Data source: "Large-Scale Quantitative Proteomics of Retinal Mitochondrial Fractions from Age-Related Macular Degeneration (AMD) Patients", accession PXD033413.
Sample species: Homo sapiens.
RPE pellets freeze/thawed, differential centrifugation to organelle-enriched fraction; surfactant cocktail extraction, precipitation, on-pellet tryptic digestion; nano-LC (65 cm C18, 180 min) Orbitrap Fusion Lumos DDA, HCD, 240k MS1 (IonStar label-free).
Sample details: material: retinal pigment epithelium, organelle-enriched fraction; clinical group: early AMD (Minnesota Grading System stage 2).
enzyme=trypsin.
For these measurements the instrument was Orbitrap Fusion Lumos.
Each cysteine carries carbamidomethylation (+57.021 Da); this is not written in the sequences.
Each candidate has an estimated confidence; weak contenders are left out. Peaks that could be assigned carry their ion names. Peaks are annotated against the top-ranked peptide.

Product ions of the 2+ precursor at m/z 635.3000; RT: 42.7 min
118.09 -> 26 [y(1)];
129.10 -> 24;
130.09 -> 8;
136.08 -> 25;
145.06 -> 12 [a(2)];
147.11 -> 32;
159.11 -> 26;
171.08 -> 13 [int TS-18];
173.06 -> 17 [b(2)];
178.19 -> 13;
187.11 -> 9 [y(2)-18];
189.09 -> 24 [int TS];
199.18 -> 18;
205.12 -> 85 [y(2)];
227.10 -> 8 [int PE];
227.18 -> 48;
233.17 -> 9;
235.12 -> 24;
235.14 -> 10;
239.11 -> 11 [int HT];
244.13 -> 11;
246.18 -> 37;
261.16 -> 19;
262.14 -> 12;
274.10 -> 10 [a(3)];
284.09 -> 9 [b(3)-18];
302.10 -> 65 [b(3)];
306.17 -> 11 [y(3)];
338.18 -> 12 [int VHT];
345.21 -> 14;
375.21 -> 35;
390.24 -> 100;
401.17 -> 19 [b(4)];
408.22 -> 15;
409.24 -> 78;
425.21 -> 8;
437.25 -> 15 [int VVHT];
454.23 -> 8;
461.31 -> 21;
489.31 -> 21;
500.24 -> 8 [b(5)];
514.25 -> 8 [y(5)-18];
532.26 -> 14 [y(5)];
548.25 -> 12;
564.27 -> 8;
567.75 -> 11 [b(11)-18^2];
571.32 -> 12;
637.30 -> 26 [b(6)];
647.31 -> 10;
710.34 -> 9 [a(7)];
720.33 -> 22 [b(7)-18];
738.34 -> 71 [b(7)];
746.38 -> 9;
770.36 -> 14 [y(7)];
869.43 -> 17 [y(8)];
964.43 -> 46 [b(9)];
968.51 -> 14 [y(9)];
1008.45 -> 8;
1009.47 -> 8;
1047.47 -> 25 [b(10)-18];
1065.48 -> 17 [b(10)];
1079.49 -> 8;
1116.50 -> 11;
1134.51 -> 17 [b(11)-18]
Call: N[+0.9840]GEVVHTPETSV
Estimated confidence: 99%
Next best: none
PTMs: deamidation on N1
Error: -2.4 ppm
Explained intensity: 49%
Backbone bonds with an ion: 9 of 11
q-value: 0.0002
Organism: Homo sapiens
Measured neutral mass: 1268.585 Da
Order not shown by the fragments: N1-G2, P8-E9